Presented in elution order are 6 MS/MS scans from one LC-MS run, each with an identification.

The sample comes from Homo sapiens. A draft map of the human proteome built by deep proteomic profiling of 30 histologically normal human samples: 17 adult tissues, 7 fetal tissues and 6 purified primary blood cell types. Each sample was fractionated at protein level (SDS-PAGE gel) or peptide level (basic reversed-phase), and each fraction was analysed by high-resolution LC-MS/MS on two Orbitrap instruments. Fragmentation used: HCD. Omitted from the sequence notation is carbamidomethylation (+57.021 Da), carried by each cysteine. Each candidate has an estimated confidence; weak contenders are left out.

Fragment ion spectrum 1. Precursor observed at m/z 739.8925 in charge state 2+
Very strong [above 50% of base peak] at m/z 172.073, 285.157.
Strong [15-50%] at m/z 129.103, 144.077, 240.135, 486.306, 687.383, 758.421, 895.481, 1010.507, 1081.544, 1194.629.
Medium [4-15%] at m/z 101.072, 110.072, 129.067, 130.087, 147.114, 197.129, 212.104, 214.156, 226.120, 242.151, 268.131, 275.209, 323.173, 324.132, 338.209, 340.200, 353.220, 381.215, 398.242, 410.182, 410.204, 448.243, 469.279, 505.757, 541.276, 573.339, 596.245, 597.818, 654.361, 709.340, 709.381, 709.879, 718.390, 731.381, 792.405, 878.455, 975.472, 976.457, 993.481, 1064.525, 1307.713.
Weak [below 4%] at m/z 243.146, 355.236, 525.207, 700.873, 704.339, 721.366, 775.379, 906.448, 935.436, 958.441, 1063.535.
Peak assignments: 147.114 -> y1; 275.209 -> y2; 486.306 -> y4; 573.339 -> y5; 687.383 -> y6; 758.421 -> y7; 895.481 -> y8; 448.243 -> y8++; 1010.507 -> y9; 505.757 -> y9++; 1081.544 -> y10; 541.276 -> y10++; 1194.629 -> y11; 597.818 -> y11++; 1307.713 -> y12; 654.361 -> y12++; 172.073 -> b1; 285.157 -> b2; 398.242 -> b3; 469.279 -> b4; 721.366 -> b6; 792.405 -> b7; 906.448 -> b8; 993.481 -> b9; 129.103 -> y1-H2O; 130.087 -> y1-NH3; 878.455 -> y8-NH3; 1063.535 -> y10-H2O; 1064.525 -> y10-NH3; 268.131 -> b2-NH3; 381.215 -> b3-NH3; 704.339 -> b6-NH3; 775.379 -> b7-NH3; 975.472 -> b9-H2O; 976.457 -> b9-NH3; 144.077 -> a1; 731.381 -> prec-NH3++; 212.104 -> PN internal; 243.146 -> NK internal; 324.132 -> ADH internal; 340.200 -> PNK internal; 410.182 -> HANS internal; 101.072 -> immonium Q; 110.072 -> immonium H
Shortlist:
1) (+43.01)-QLLADHANSPNKK: 0.99
Modified residues: carbamylation on the N-terminus
Theoretical neutral mass: 1477.7637 Da
Organism: Homo sapiens
Neutral mass: 1477.770 Da

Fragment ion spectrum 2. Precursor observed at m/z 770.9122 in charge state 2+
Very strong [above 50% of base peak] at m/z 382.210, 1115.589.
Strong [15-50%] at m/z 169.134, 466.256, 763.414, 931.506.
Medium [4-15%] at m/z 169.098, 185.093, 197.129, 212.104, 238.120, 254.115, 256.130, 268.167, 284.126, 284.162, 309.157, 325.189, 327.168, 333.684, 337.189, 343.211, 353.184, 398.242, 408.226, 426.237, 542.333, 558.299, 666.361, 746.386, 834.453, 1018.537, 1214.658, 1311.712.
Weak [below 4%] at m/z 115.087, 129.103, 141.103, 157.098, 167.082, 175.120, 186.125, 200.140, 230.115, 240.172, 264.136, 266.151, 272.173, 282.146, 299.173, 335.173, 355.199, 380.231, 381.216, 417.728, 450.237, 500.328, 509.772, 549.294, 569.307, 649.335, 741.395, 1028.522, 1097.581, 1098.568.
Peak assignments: 175.120 -> y1; 272.173 -> y2; 343.211 -> y3; 569.307 -> y5; 666.361 -> y6; 763.414 -> y7; 834.453 -> y8; 417.728 -> y8++; 931.506 -> y9; 466.256 -> y9++; 1018.537 -> y10; 509.772 -> y10++; 1115.589 -> y11; 558.299 -> y11++; 1214.658 -> y12; 1311.712 -> y13; 230.115 -> b3; 327.168 -> b4; 426.237 -> b5; 649.335 -> y6-NH3; 746.386 -> y7-NH3; 1097.581 -> y11-H2O; 1098.568 -> y11-NH3; 549.294 -> y11-H2O++; 212.104 -> b3-H2O; 309.157 -> b4-H2O; 408.226 -> b5-H2O; 299.173 -> a4; 398.242 -> a5; 141.103 -> AP-CO internal; 157.098 -> PS-CO internal; 167.082 -> PS-H2O internal; 169.098 -> AP internal; 169.134 -> PV-CO internal; 185.093 -> PS internal; 197.129 -> PV internal; 238.120 -> SAP-H2O internal; 256.130 -> SAP internal; 264.136 -> PSP-H2O internal; 266.151 -> PAP internal; 268.167 -> APV internal; 282.146 -> PSP internal; 284.162 -> VPS internal; 353.184 -> PSPA internal; 355.199 -> SAPV internal; 381.216 -> PVPS internal; 450.237 -> PSPAP internal
Shortlist:
1) ASAPVPSPAPPPEAPR: 0.99
Modified residues: none
Theoretical neutral mass: 1539.8045 Da
Organism: Homo sapiens
Neutral mass: 1539.810 Da

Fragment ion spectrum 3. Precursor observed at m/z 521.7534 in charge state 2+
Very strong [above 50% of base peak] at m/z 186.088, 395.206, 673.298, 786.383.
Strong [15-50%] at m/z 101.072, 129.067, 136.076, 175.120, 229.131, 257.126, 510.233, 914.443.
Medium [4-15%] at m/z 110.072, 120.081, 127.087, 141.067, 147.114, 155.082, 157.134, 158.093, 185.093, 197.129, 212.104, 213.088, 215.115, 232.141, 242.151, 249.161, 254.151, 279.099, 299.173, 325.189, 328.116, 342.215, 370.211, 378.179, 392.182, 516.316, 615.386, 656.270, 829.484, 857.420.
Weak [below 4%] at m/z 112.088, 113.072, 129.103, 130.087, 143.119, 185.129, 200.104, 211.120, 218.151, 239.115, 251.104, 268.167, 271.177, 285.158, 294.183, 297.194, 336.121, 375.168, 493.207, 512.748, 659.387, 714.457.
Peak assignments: 175.120 -> y1; 232.141 -> y2; 395.206 -> y3; 510.233 -> y4; 673.298 -> y5; 786.383 -> y6; 857.420 -> y7; 914.443 -> y8; 129.067 -> b2; 186.088 -> b3; 257.126 -> b4; 370.211 -> b5; 215.115 -> y2-NH3; 378.179 -> y3-NH3; 493.207 -> y4-NH3; 656.270 -> y5-NH3; 239.115 -> b4-H2O; 101.072 -> a2; 158.093 -> a3; 229.131 -> a4; 342.215 -> a5; 512.748 -> prec-H2O++; 157.134 -> AL-CO internal; 185.129 -> AL internal; 200.104 -> AGA internal; 242.151 -> GAL internal; 251.104 -> YD-CO internal; 279.099 -> YD internal; 336.121 -> DYG internal; 392.182 -> LYD internal; 112.088 -> immonium R-NH3; 136.076 -> immonium Y
Shortlist:
1) GAGALYDYGR: 0.99
Modified residues: none
Theoretical neutral mass: 1041.4880 Da
Organism: Homo sapiens
Neutral mass: 1041.492 Da

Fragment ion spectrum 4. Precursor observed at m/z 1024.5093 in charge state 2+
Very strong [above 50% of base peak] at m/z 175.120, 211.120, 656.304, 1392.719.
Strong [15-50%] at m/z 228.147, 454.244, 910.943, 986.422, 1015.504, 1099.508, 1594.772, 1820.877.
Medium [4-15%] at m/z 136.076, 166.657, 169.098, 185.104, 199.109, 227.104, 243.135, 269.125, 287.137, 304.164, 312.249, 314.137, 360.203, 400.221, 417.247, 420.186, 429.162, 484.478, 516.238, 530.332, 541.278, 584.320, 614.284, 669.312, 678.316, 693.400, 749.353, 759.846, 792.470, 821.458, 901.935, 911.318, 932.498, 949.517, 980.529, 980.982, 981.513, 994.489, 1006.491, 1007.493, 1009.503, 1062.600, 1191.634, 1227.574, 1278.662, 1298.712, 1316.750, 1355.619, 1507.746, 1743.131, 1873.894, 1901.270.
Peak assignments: 175.120 -> y1; 304.164 -> y2; 417.247 -> y3; 530.332 -> y4; 693.400 -> y5; 821.458 -> y6; 949.517 -> y7; 1062.600 -> y8; 1191.634 -> y9; 1278.662 -> y10; 1392.719 -> y12; 1507.746 -> y13; 1594.772 -> y14; 1820.877 -> y16; 910.943 -> y16++; 228.147 -> b2; 454.244 -> b4; 541.278 -> b5; 656.304 -> b6; 986.422 -> b10; 1099.508 -> b11; 1227.574 -> b12; 614.284 -> b12++; 1355.619 -> b13; 678.316 -> b13++; 759.846 -> b14++; 1873.894 -> b17; 287.137 -> y2-NH3; 400.221 -> y3-NH3; 932.498 -> y7-NH3; 901.935 -> y16-H2O++; 211.120 -> b2-NH3; 420.186 -> b9-H2O++; 669.312 -> b13-H2O++; 1015.504 -> prec-H2O++; 199.109 -> PE-CO internal; 227.104 -> PE internal; 243.135 -> EI internal; 314.137 -> PES internal; 429.162 -> PESD internal; 136.076 -> immonium Y
Shortlist:
1) ARPESDGGSEIQQYILER: 0.99
Modified residues: none
Theoretical neutral mass: 2046.9970 Da
Organism: Homo sapiens
Neutral mass: 2047.004 Da

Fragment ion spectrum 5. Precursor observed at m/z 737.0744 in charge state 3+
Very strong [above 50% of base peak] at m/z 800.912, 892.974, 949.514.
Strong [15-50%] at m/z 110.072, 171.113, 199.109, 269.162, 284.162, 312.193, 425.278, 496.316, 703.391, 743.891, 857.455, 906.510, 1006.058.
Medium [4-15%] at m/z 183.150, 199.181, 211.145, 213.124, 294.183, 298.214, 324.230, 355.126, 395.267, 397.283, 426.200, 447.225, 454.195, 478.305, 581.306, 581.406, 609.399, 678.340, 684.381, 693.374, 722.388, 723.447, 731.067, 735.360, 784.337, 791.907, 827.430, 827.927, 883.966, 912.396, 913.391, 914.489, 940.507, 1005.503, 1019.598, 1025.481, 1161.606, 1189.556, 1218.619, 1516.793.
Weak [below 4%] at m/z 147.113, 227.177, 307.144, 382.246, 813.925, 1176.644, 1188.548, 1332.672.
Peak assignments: 269.162 -> y2; 382.246 -> y3; 722.388 -> y6; 1005.503 -> y9; 1161.606 -> y10; 581.306 -> y10++; 743.891 -> y13++; 800.912 -> y14++; 892.974 -> y16++; 949.514 -> y17++; 1006.058 -> y18++; 703.391 -> y19+++; 199.109 -> b2; 312.193 -> b3; 425.278 -> b4; 496.316 -> b5; 609.399 -> b6; 723.447 -> b7; 914.489 -> b17++; 791.907 -> y14-H2O++; 883.966 -> y16-H2O++; 940.507 -> y17-H2O++; 294.183 -> b3-H2O; 478.305 -> b5-H2O; 171.113 -> a2; 397.283 -> a4; 581.406 -> a6; 731.067 -> prec-H2O+++; 183.150 -> PI-CO internal; 199.181 -> IL-CO internal; 211.145 -> PI internal; 227.177 -> IL internal; 298.214 -> ILA internal; 324.230 -> PIL internal; 395.267 -> PILA internal; 110.072 -> immonium H
Shortlist:
1) TPILAINPIDRPGEPENLHI: 0.99
Modified residues: none
Theoretical neutral mass: 2208.1903 Da
Organism: Homo sapiens
Neutral mass: 2208.201 Da

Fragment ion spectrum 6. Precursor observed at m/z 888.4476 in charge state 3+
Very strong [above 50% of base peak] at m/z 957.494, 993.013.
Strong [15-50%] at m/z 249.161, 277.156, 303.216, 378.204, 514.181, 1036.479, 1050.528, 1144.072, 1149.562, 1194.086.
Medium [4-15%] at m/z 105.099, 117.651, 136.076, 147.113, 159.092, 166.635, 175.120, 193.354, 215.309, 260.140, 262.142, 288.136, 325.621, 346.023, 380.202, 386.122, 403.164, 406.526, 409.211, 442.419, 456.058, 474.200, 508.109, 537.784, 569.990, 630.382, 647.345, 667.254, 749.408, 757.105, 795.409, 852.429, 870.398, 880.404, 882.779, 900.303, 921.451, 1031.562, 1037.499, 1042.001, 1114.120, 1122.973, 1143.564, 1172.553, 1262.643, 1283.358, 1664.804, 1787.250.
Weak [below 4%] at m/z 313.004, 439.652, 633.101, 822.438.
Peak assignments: 175.120 -> y1; 303.216 -> y2; 1031.562 -> y8; 852.429 -> y15++; 957.494 -> y17++; 993.013 -> y18++; 1050.528 -> y19++; 1143.564 -> y20++; 1194.086 -> y21++; 277.156 -> b2; 378.204 -> b3; 1172.553 -> b21-NH3++; 249.161 -> a2; 882.779 -> prec-NH3+++; 260.140 -> TW-CO internal; 288.136 -> TW internal; 403.164 -> TWD internal; 474.200 -> TWDA internal; 136.076 -> immonium Y; 159.092 -> immonium W; 1144.072 -> y20++ iso1
Shortlist:
1) YLTWDAPLDNGGSEITHYVIDKR: 0.90
Modified residues: none
Theoretical neutral mass: 2662.3027 Da
Organism: Homo sapiens
Neutral mass: 2662.321 Da